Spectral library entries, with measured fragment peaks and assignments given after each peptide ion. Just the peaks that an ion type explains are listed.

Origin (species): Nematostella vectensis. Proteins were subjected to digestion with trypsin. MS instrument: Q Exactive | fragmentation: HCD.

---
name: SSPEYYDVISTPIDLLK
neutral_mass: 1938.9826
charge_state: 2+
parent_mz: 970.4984
data:
- [136.076, 42, "imm. Y"]
- [147.113, 24, "y1"]
- [244.129, 17, "a3"]
- [260.198, 19, "y2"]
- [326.172, 14, "int. PID"]
- [373.281, 21, "y3"]
- [390.166, 69, "int. PEY"]
- [401.165, 23, "b4"]
- [439.255, 17, "int. PIDL"]
- [488.308, 21, "y4"]
- [564.229, 14, "b5"]
- [668.254, 46, "int. PEYYD"]
- [698.446, 90, "y6"]
- [767.321, 17, "int. PEYYDV"]
- [782.475, 13, "y7-NH3"]
- [799.498, 29, "y7"]
- [883.467, 30, "y15^2+"]
- [886.526, 100, "y8"]
- [999.614, 82, "y9"]
- [1213.707, 68, "y11"]
- [1376.771, 55, "y12"]
- [1539.831, 26, "y13"]
ID confidence: high

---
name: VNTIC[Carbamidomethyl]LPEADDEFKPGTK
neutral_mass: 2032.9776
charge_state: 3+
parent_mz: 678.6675
data:
- [147.113, 14, "y1"]
- [197.092, 14, "b2-NH3"]
- [214.118, 40, "b2"]
- [297.156, 25, "b3-H2O"]
- [298.142, 9, "b3-NH3"]
- [315.166, 29, "b3"]
- [340.188, 14, "int. LPE"]
- [375.169, 19, "int. TIC[Carbamidomethyl]"]
- [402.234, 46, "y4"]
- [413.165, 11, "int. PEAD"]
- [513.304, 16, "y5-NH3"]
- [530.334, 11, "y5"]
- [554.270, 7, "y10^2+"]
- [660.373, 8, "y6-NH3"]
- [667.317, 100, "y12^2+"]
- [723.858, 17, "y13^2+"]
- [803.877, 17, "y14^2+"]
- [806.443, 10, "y7"]
- [921.464, 12, "y8"]
- [1107.530, 20, "y10"]
- [1333.625, 54, "y12"]
ID confidence: high

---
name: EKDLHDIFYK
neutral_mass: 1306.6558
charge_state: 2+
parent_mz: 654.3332
data:
- [102.055, 8, "a1"]
- [110.072, 68, "imm. H"]
- [120.081, 17, "imm. F"]
- [129.102, 100, "y1-H2O"]
- [130.086, 19, "y1-NH3"]
- [136.076, 24, "imm. Y"]
- [147.113, 32, "y1"]
- [240.134, 14, "b2-H2O"]
- [310.176, 14, "y2"]
- [355.161, 8, "b3-H2O"]
- [373.172, 7, "b3"]
- [457.243, 6, "y3"]
- [468.246, 8, "y7^2+"]
- [525.766, 4, "y8^2+"]
- [570.328, 7, "y4"]
- [589.808, 8, "y9^2+"]
- [605.302, 4, "b5-H2O"]
- [645.328, 30, "precursor-H2O^2+"]
- [645.821, 40, "precursor-NH3^2+"]
- [685.358, 7, "y5"]
- [720.330, 4, "b6-H2O"]
- [822.413, 10, "y6"]
- [833.409, 4, "b7-H2O"]
- [935.493, 9, "y7"]
- [998.488, 3, "b8"]
- [1050.533, 11, "y8"]
ID confidence: high

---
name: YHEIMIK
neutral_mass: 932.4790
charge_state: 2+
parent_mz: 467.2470
data:
- [84.045, 3, "imm. E-H2O"]
- [84.081, 36, "imm. K-NH3"]
- [86.097, 58, "imm. L/I"]
- [104.053, 22, "imm. M"]
- [110.072, 55, "imm. H"]
- [129.102, 49, "y1-H2O"]
- [130.087, 53, "y1-NH3"]
- [136.076, 42, "imm. Y"]
- [147.113, 71, "y1"]
- [242.185, 3, "y2-H2O"]
- [243.134, 9, "int. EI"]
- [260.196, 21, "y2"]
- [267.109, 4, "int. HE"]
- [273.135, 19, "a2"]
- [301.129, 59, "b2"]
- [362.182, 2, "int. HEI-H2O"]
- [374.174, 12, "int. EIM"]
- [380.193, 3, "int. HEI"]
- [385.715, 100, "y6^2+"]
- [391.237, 11, "y3"]
- [430.171, 18, "b3"]
- [458.737, 9, "precursor-NH3^2+"]
- [504.323, 7, "y4"]
- [511.231, 8, "int. HEIM"]
- [515.258, 3, "a4"]
- [543.253, 14, "b4"]
- [633.365, 27, "y5"]
- [674.298, 21, "b5"]
- [770.422, 8, "y6"]
ID confidence: high

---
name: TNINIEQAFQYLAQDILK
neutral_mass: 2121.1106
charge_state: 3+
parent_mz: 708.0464
data:
- [147.113, 8, "y1"]
- [216.098, 59, "b2"]
- [228.134, 29, "int. NI"]
- [229.117, 8, "int. DI"]
- [258.108, 7, "int. EQ"]
- [260.197, 14, "y2"]
- [276.134, 16, "int. FQ"]
- [315.129, 14, "int. AQD"]
- [329.182, 9, "b3"]
- [347.170, 7, "int. QAF"]
- [373.284, 7, "y3"]
- [426.203, 7, "b4-NH3"]
- [428.215, 13, "int. LAQD"]
- [443.227, 36, "b4"]
- [488.310, 16, "y4"]
- [537.302, 13, "y9-H2O^2+"]
- [539.281, 9, "b5-NH3"]
- [556.304, 31, "b5"]
- [599.346, 8, "y5-NH3"]
- [616.363, 34, "y5"]
- [687.404, 100, "y6"]
- [800.486, 57, "y7"]
- [866.447, 8, "b8-H2O"]
- [867.412, 13, "b8-NH3"]
- [884.447, 38, "b8"]
- [963.558, 72, "y8"]
- [1091.606, 15, "y9"]
- [1238.677, 13, "y10"]
ID confidence: high

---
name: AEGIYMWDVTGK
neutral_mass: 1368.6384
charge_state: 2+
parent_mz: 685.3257
data:
- [102.055, 28, "imm. E"]
- [104.053, 4, "imm. M"]
- [129.102, 66, "y1-H2O"]
- [130.086, 16, "y1-NH3"]
- [136.076, 36, "imm. Y"]
- [147.113, 24, "y1"]
- [159.092, 17, "imm. W"]
- [173.092, 63, "a2"]
- [186.124, 4, "y2-H2O"]
- [187.108, 8, "y2-NH3"]
- [201.087, 85, "b2"]
- [204.134, 17, "y2"]
- [258.108, 100, "b3"]
- [282.145, 4, "int. EGI-H2O"]
- [300.155, 5, "int. EGI"]
- [305.182, 38, "y3"]
- [334.175, 9, "int. GIY"]
- [343.198, 50, "a4"]
- [371.192, 11, "b4"]
- [401.183, 4, "int. WDV"]
- [404.250, 21, "y4"]
- [502.230, 4, "int. WDVT"]
- [519.280, 26, "y5"]
- [596.214, 10, "int. YMWD"]
- [705.354, 43, "y6"]
- [836.396, 38, "y7"]
- [999.459, 83, "y8"]
- [1169.561, 21, "y10"]
ID confidence: high